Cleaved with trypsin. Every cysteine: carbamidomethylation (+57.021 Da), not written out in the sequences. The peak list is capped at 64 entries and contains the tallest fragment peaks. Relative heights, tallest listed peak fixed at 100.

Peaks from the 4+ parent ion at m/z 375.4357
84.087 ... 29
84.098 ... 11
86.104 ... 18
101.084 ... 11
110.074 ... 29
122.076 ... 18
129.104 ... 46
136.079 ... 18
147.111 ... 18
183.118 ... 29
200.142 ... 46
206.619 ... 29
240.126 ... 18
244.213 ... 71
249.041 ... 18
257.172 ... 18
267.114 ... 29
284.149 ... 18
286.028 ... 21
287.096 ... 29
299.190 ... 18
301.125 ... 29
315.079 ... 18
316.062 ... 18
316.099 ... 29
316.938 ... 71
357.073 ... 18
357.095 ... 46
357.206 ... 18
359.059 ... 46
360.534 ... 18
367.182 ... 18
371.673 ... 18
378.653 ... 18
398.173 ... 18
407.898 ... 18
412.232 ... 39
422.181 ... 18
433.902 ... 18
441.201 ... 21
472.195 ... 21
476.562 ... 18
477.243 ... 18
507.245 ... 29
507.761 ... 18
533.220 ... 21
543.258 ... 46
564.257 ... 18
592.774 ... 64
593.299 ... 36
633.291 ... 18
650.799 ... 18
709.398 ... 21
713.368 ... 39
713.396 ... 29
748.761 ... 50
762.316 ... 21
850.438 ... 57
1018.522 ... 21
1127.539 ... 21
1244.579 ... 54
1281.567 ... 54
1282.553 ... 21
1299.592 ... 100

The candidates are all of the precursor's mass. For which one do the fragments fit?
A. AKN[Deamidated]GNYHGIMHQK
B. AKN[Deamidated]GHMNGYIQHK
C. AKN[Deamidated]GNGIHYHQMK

A, AKN[Deamidated]GNYHGIMHQK. Matched b and y ions by option: 16 for A, 9 for B and 9 for C.

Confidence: high
Runners-up: AKNGN[Deamidated]YHGIMHQK - very low
Identified fragments, taking the likeliest candidate: 110.074 (H immonium), 129.104 (y1-H2O), 147.111 (y1), 183.118 (b2-NH3), 200.142 (b2), 206.619 (y3^2+), 284.149 (y7^3+), 287.096 (int N[Deamidated]GN), 357.206 (y6^2+), 412.232 (y3), 422.181 (b8^2+), 472.195 (int GNYH), 476.562 (y12^3+), 507.245 (y8^2+), 543.258 (y4), 564.257 (y9^2+), 592.774 (y10^2+), 713.368 (y6), 850.438 (y7), 1127.539 (y9), 1282.553 (y11-NH3), 1299.592 (y11)